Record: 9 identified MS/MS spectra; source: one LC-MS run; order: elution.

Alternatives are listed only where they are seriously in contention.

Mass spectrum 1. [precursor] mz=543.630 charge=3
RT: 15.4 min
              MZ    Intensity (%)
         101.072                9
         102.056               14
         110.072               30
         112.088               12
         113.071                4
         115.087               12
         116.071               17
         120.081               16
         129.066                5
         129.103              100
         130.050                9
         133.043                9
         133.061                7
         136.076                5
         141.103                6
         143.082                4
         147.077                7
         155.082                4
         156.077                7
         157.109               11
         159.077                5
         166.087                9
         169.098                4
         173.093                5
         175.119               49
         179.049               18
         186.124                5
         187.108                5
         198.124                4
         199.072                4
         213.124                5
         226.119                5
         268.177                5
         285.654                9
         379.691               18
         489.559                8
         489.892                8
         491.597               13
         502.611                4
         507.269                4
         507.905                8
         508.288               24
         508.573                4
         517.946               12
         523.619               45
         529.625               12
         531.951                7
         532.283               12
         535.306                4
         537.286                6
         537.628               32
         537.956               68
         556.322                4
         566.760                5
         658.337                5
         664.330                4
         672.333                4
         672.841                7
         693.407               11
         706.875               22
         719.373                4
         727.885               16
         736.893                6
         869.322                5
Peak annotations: 175.119 -> y(1) +R | 537.286 -> y(8)(2+) | 672.841 -> y(11)(2+) +AAE | 556.322 -> b(5) | 727.885 -> b(12)(2+) | 157.109 -> y(1)-18 | 664.330 -> y(11)-17(2+) | 268.177 -> b(2)-17 | 719.373 -> b(12)-17(2+) | 537.628 -> precursor-18(3+) | 537.956 -> precursor-17(3+) | 102.056 -> imm E | 112.088 -> imm R-17
Matches:
  KRAAEAAEREWRR [strong, 90%]
Modifications: none | Intensity explained: 29% | Observed mass: 1627.868 Da

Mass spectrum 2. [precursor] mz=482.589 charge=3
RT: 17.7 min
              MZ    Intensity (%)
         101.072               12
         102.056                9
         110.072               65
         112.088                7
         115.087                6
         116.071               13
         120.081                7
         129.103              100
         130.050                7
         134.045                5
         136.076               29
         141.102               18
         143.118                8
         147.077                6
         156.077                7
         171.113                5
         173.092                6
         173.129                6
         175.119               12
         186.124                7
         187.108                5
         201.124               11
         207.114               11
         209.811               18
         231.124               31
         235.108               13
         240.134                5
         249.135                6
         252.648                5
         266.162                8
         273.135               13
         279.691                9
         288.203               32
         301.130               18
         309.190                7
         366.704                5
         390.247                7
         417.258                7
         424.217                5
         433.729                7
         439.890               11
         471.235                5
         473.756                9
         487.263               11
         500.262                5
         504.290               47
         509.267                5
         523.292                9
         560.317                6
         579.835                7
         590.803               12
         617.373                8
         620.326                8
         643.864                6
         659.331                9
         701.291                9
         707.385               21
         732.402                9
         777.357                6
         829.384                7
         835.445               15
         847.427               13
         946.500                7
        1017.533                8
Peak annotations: 417.258 -> y(3) +KRN | 504.290 -> y(4) +S | 252.648 -> y(4)(2+) | 617.373 -> y(5) +I | 309.190 -> y(5)(2+) | 732.402 -> y(6) +D | 366.704 -> y(6)(2+) | 847.427 -> y(7) +D | 424.217 -> y(7)(2+) | 946.500 -> y(8) +V | 473.756 -> y(8)(2+) | 1017.533 -> y(9) +A | 509.267 -> y(9)(2+) | 590.803 -> y(10)(2+) +Y | 659.331 -> y(11)(2+) +H | 439.890 -> y(11)(3+) | 266.162 -> b(2) +KH | 500.262 -> b(4) +YA | 829.384 -> b(7) +VDD | 487.263 -> y(4)-17 | 249.135 -> b(2)-17 | 471.235 -> internal-HYAV | 110.072 -> imm H | 112.088 -> imm R-17 | 136.076 -> imm Y
Matches:
  KHYAVDDISKRN [very strong, 99%]
Modifications: none | Intensity explained: 38% | Observed mass: 1444.745 Da

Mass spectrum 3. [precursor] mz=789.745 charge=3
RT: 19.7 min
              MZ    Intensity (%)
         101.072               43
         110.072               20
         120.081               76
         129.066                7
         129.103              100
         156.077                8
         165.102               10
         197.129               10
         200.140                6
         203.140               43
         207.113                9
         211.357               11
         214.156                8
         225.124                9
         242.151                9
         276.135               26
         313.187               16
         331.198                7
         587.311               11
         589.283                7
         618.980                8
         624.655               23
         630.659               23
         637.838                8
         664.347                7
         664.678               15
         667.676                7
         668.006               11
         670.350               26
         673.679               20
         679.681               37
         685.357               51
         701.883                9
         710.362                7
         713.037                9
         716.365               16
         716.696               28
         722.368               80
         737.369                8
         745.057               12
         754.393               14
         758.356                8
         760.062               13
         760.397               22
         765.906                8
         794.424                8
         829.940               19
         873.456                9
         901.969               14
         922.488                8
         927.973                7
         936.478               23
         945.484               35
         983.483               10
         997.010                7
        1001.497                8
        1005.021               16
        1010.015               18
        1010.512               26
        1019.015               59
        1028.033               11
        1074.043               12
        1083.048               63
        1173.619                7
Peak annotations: 203.140 -> y(2) +LA | 331.198 -> y(3) +Q | 200.140 -> b(2) +KA | 1173.619 -> b(11) | 587.311 -> b(11)(2+) | 637.838 -> b(12)(2+) +T | 701.883 -> b(13)(2+) +K | 765.906 -> b(15)(2+) +GA | 794.424 -> b(16)(2+) +G | 829.940 -> b(17)(2+) +A | 873.456 -> b(18)(2+) +S | 901.969 -> b(19)(2+) +G | 945.484 -> b(20)(2+) +S | 1019.015 -> b(21)(2+) +F | 1083.048 -> b(22)(2+) +Q | 313.187 -> y(3)-18 | 936.478 -> b(20)-18(2+) | 1010.015 -> b(21)-18(2+) | 1010.512 -> b(21)-17(2+) | 1074.043 -> b(22)-18(2+) | 101.072 -> imm Q | 110.072 -> imm H | 120.081 -> imm F
Matches:
  KAGSKSGRYTHTKGAGASGSFQLA [very strong, 99%]
Modifications: none | Intensity explained: 43% | Observed mass: 2366.213 Da

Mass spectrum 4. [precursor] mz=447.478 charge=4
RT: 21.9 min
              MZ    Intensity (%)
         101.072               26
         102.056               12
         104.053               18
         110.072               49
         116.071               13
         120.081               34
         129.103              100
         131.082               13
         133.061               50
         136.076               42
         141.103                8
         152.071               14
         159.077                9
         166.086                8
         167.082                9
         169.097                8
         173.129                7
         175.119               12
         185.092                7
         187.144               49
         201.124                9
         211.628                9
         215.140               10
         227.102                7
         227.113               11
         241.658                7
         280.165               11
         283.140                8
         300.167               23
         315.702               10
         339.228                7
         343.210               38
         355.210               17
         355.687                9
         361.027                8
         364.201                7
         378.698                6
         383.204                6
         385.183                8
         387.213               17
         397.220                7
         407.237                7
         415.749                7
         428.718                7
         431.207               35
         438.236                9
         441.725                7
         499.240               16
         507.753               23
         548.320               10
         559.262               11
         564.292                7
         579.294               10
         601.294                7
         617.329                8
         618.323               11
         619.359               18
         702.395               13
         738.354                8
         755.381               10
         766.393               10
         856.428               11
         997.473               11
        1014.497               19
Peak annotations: 133.061 -> y(1) +N | 618.323 -> y(5) | 755.381 -> y(6) +H | 856.428 -> y(7) +T | 428.718 -> y(7)(2+) | 1014.497 -> y(9) +SA | 507.753 -> y(9)(2+) | 564.292 -> y(10)(2+) +I | 300.167 -> b(4) | 431.207 -> b(5) +M | 559.262 -> b(6) +Q | 601.294 -> y(5)-17 | 738.354 -> y(6)-17 | 997.473 -> y(9)-17 | 499.240 -> y(9)-17(2+) | 169.097 -> b(2)-17 | 283.140 -> b(4)-17 | 101.072 -> imm Q | 102.056 -> imm E | 104.053 -> imm M | 110.072 -> imm H
Matches:
  KGGGMQTISATHRESLN [very strong, 99%]
Modifications: none | Intensity explained: 37% | Observed mass: 1785.883 Da

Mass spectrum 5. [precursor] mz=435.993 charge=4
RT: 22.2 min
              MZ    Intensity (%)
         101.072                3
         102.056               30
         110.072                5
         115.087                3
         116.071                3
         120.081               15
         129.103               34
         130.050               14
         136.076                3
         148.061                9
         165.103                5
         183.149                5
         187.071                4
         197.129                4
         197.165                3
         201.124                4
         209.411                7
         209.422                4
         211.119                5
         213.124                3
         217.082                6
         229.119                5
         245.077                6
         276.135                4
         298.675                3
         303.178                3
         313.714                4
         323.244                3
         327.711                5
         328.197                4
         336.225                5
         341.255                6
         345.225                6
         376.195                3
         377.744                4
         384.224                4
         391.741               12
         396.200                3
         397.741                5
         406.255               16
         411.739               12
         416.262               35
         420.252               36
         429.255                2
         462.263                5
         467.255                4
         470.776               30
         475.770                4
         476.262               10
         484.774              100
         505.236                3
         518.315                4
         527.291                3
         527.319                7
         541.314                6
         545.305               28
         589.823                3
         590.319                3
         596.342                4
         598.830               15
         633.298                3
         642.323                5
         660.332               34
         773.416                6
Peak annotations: 345.225 -> y(3) +RGL | 416.262 -> y(4) +A | 545.305 -> y(5) +E | 660.332 -> y(6) +D | 773.416 -> y(7) +L | 327.711 -> b(6)(2+) | 391.741 -> b(7)(2+) +Q | 420.252 -> b(8)(2+) +G | 484.774 -> b(9)(2+) +E | 541.314 -> b(10)(2+) +L | 598.830 -> b(11)(2+) +D | 328.197 -> y(3)-17 | 527.291 -> y(5)-18 | 642.323 -> y(6)-18 | 411.739 -> b(8)-17(2+) | 475.770 -> b(9)-18(2+) | 476.262 -> b(9)-17(2+) | 589.823 -> b(11)-18(2+) | 590.319 -> b(11)-17(2+) | 187.071 -> internal-GE | 201.124 -> internal-LD-28 | 217.082 -> internal-DE-28 | 229.119 -> internal-LD | 245.077 -> internal-DE | 101.072 -> imm Q | 102.056 -> imm E
Matches:
  KRRAAAQGELDEARGL [very strong, 99%]
Modifications: none | Intensity explained: 61% | Observed mass: 1739.943 Da

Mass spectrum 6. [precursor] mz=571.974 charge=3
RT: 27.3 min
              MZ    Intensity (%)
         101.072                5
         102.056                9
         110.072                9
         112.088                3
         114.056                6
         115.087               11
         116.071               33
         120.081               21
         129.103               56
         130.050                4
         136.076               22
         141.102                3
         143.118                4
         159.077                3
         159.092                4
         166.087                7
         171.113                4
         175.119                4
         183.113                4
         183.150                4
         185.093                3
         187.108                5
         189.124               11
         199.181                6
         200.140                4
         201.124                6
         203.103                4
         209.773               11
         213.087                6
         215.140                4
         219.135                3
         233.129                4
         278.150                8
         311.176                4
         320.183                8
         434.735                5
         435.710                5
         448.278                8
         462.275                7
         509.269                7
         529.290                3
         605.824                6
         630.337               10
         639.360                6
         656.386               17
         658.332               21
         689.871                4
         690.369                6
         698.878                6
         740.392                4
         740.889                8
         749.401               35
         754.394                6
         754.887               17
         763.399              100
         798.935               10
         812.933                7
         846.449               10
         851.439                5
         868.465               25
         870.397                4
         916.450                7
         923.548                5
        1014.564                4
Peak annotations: 189.124 -> y(2) +VA | 846.449 -> y(7) | 656.386 -> b(6) | 868.465 -> b(8) +PD | 434.735 -> b(8)(2+) | 605.824 -> b(10)(2+) +WR | 698.878 -> b(12)(2+) +VS | 763.399 -> b(13)(2+) +E | 812.933 -> b(14)(2+) +V | 171.113 -> y(2)-18 | 639.360 -> b(6)-17 | 320.183 -> b(6)-17(2+) | 851.439 -> b(8)-17 | 689.871 -> b(12)-18(2+) | 690.369 -> b(12)-17(2+) | 754.394 -> b(13)-18(2+) | 754.887 -> b(13)-17(2+) | 529.290 -> internal-WRVS | 102.056 -> imm E | 112.088 -> imm R-17 | 159.092 -> imm W
Matches:
  KVRASNPDWRVSEVA [strong, 90%]
Modifications: none | Intensity explained: 40% | Observed mass: 1712.900 Da

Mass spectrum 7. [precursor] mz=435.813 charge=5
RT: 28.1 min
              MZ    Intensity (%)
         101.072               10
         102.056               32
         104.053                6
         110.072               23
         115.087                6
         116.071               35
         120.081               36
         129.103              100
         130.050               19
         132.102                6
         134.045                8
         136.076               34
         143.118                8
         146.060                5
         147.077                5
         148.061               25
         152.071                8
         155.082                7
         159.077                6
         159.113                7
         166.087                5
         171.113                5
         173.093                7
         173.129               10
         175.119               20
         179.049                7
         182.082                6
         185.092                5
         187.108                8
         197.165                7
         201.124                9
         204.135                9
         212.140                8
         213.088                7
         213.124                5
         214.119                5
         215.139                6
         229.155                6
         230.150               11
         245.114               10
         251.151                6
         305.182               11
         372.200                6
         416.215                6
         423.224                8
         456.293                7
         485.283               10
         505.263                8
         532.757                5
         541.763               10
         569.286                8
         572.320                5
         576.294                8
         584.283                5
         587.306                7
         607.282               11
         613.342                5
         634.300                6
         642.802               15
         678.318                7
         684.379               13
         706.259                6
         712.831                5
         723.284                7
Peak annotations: 204.135 -> y(2) +KG | 305.182 -> y(3) +T | 505.263 -> y(5) +AE | 634.300 -> y(6) +E | 541.763 -> b(9)(2+) | 607.282 -> b(10)(2+) +M | 642.802 -> b(11)(2+) +A | 678.318 -> b(12)(2+) +A | 187.108 -> y(2)-17 | 416.215 -> y(4)-18 | 532.757 -> b(9)-18(2+) | 712.831 -> b(13)-18(2+) | 101.072 -> imm Q | 102.056 -> imm E | 104.053 -> imm M | 110.072 -> imm H
Matches:
  KNHQRAMESMAASVEAETKG [strong, 90%]
Modifications: none | Intensity explained: 24% | Observed mass: 2174.029 Da

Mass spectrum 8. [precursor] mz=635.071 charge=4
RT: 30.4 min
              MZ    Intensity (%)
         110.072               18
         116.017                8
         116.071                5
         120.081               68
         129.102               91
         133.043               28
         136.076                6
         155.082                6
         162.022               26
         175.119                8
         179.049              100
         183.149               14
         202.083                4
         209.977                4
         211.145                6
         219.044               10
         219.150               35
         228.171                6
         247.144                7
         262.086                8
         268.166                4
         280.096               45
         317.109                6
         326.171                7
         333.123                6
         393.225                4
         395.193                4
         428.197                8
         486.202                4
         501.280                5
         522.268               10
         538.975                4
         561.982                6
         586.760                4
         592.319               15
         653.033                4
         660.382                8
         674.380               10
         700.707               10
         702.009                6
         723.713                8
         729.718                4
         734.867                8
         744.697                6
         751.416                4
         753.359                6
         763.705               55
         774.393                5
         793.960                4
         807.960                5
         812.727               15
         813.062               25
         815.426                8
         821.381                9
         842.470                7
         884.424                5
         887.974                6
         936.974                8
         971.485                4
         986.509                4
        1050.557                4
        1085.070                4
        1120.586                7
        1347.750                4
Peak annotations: 179.049 -> y(1) +C[Carbamidomethyl] | 280.096 -> y(2) +T | 228.171 -> b(2) +KV | 1347.750 -> b(14) | 674.380 -> b(14)(2+) | 751.416 -> b(16)(2+) +PG | 501.280 -> b(16)(3+) | 807.960 -> b(17)(2+) +I | 538.975 -> b(17)(3+) | 887.974 -> b(18)(2+) +C[Carbamidomethyl] | 592.319 -> b(18)(3+) | 1050.557 -> b(21)(2+) +PLD | 700.707 -> b(21)(3+) | 729.718 -> b(22)(3+) +S | 262.086 -> y(2)-18 | 333.123 -> y(3)-18 | 211.145 -> b(2)-17 | 268.166 -> b(3)-17 | 1085.070 -> b(22)-18(2+) | 1120.586 -> b(23)-18(2+) | 326.171 -> internal-PLD | 428.197 -> internal-PGIC[Carbamidomethyl] | 486.202 -> internal-C[Carbamidomethyl]PLD | 110.072 -> imm H | 133.043 -> imm C(cam)
Matches:
  KVGAAPARTTGLSHPGIC[Carbamidomethyl]PLDSATC[Carbamidomethyl] [strong, 90%]
Modifications: carbamidomethylation on C18 and carbamidomethylation on C25 | Intensity explained: 38% | Observed mass: 2536.255 Da

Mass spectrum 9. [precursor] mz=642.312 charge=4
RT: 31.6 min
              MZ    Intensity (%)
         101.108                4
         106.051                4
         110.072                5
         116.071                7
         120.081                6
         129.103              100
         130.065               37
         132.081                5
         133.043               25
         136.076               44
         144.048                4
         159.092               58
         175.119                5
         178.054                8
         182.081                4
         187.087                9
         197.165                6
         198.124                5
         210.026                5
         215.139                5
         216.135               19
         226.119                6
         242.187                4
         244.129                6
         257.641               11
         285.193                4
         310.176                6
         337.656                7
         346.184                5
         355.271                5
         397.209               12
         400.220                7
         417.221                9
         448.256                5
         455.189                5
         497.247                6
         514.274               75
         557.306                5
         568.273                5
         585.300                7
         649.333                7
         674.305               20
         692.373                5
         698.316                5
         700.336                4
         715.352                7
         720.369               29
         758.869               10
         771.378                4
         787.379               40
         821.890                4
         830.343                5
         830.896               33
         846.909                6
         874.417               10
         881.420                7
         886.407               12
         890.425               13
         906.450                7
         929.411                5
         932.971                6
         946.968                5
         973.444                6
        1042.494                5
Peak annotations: 175.119 -> y(1) +R | 346.184 -> y(3) +NG | 417.221 -> y(4) +A | 514.274 -> y(5) +P | 257.641 -> y(5)(2+) | 674.305 -> y(6) +C[Carbamidomethyl] | 337.656 -> y(6)(2+) | 874.417 -> y(8) +SI | 715.352 -> y(13)(2+) | 758.869 -> y(14)(2+) +S | 830.896 -> y(16)(2+) +SG | 285.193 -> b(3) +KGV | 448.256 -> b(4) +Y | 649.333 -> b(7) +SGG | 720.369 -> b(8) +A | 906.450 -> b(9) +W | 497.247 -> b(10)(2+) +S | 846.909 -> b(17)(2+) | 890.425 -> b(18)(2+) +S | 946.968 -> b(19)(2+) +I | 821.890 -> y(16)-18(2+) | 881.420 -> b(18)-18(2+) | 101.108 -> a(1) | 692.373 -> a(8) | 133.043 -> imm C(cam) | 136.076 -> imm Y | 159.092 -> imm W
Matches:
  KGVYSGGAWSGSGNRIDSIC[Carbamidomethyl]PANGR [very strong, 99%]
Modifications: carbamidomethylation on C20 | Intensity explained: 52% | Observed mass: 2565.219 Da

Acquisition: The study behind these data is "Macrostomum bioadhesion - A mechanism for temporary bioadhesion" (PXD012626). organism=Macrostomum lignano. Experimental condition: strain: DV1; material: tail tissue; extract: deglycosylated. The peptides result from digestion with Lys-N. Mass spectrometer: Q Exactive. Fragmentation method: HCD.